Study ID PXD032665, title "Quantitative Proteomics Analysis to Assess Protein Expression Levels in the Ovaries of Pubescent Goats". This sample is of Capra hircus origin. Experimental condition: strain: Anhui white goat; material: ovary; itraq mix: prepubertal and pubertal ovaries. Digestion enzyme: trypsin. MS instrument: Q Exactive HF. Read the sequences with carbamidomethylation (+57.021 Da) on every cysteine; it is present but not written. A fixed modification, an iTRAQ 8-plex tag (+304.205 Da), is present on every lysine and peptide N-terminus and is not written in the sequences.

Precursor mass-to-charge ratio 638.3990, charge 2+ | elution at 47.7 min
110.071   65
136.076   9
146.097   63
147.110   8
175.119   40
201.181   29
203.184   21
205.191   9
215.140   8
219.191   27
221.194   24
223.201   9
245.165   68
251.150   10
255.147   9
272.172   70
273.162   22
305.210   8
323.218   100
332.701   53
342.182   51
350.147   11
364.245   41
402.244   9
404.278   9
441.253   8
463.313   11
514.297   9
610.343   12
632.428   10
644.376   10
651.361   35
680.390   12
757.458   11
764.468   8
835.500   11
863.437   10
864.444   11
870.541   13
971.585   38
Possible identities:
#1 TLLIENLR 0.90
Molecular formula: C50[13C]7H102N15[15N]O16
Calculated mass: 1274.7865 Da
Mass error: -2.4 ppm
Matched intensity: 10%
Precursor neutral mass: 1274.783 Da
Ion assignments:
175.119 → y1
305.210 → tag ion
402.244 → y3
632.428 → b3
644.376 → y5
757.458 → y6
870.541 → y7